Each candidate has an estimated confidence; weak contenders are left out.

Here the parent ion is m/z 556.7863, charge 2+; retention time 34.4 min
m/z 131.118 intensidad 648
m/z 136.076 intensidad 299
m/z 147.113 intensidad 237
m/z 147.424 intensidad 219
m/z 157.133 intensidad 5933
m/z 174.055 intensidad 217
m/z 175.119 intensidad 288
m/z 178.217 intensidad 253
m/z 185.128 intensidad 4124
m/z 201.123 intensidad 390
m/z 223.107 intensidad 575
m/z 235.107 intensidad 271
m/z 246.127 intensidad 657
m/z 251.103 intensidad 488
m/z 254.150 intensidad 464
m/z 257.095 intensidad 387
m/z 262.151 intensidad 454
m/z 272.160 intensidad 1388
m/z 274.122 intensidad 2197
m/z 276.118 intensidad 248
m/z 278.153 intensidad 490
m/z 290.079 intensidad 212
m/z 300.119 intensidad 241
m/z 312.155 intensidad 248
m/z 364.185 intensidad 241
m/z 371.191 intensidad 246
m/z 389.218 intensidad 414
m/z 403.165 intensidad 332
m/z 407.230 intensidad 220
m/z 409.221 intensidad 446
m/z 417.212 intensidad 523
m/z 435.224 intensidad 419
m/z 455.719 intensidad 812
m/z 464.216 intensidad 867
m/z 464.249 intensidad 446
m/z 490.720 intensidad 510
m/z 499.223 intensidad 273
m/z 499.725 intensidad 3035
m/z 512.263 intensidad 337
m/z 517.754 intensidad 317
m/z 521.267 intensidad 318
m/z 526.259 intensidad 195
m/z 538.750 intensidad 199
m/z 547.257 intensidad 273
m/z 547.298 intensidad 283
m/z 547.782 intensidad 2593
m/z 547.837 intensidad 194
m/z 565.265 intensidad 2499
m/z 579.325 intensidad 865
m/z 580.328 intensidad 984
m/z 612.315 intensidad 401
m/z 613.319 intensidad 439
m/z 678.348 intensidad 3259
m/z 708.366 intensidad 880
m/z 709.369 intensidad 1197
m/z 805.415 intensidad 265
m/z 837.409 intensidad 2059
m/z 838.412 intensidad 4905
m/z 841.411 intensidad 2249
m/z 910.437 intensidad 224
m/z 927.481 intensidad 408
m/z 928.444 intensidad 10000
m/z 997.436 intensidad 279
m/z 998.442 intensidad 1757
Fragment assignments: y1 at 147.11; y2 at 278.15; y4 at 464.22; y5 at 565.27; y6 at 678.35; y7 at 841.41; y8 at 928.44; y9++ at 521.27; b2 at 185.13; b3 at 272.16; b4 at 435.22; y5-H2O at 547.26; y8-H2O at 910.44; y8-H2O++ at 455.72; y9-H2O++ at 512.26; b3-H2O at 254.15; b4-H2O at 417.21; a2 at 157.13; a4 at 407.23; precursor-H2O++ at 547.78; int. LS at 201.12; int. SY-CO at 223.11; int. SY at 251.10; int. LSY at 364.19; immonium Y at 136.08
Ranked matches:
* ALSYITGEMK | very strong, 99%
PTMs: none; Chemical formula: C49H81N11O16S; Precursor error: -0.3 ppm; Intensity explained: 58%; Measured neutral mass: 1111.558 Da

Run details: The sample: run type: standard. Fragmentation type: HCD. The sample consists of synthetic peptides.